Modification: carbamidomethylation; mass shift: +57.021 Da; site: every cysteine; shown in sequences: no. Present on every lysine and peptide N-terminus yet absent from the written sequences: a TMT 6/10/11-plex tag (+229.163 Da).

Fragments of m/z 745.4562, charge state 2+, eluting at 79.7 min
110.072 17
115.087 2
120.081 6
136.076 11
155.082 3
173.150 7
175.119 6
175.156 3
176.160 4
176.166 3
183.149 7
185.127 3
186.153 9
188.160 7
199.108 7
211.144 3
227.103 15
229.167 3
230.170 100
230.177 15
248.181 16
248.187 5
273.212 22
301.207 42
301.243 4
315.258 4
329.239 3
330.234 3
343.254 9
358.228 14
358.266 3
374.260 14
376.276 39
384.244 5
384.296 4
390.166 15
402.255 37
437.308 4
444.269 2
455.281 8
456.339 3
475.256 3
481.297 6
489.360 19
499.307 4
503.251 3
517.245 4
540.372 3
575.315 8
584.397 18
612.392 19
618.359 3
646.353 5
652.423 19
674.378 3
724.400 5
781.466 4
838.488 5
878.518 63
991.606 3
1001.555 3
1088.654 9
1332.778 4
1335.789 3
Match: ATPIPEYLK
Confidence: 0.99
Lower-ranked matches: none close
Mods: only the fixed ones | Elemental formula: C65[13C]8H118N12[15N]2O18 | Bond coverage: 8 of 8 | Organism: Homo sapiens | Residues the ladder does not order: none
Assignments: 376.276 = y1 | 489.360 = y2 | 652.423 = y3 | 781.466 = y4 | 878.518 = y5 | 991.606 = y6 | 1088.654 = y7 | 301.207 = b1 | 402.255 = b2 | 499.307 = b3 | 612.392 = b4 | 838.488 = b6 | 1001.555 = b7 | 358.266 = y1-18 | 384.244 = b2-18 | 481.297 = b3-18 | 273.212 = a1 | 374.260 = a2 | 584.397 = a4 | 183.149 = int PI-28 | 199.108 = int TP | 211.144 = int PI | 227.103 = int PE | 390.166 = int PEY | 503.251 = int IPEY | 136.076 = imm Y | 230.170 = tag ion

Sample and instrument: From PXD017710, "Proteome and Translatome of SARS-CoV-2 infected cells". Source species: Homo sapiens. Digestion protease: trypsin. Note that the data were acquired on Q Exactive HF with HCD fragmentation.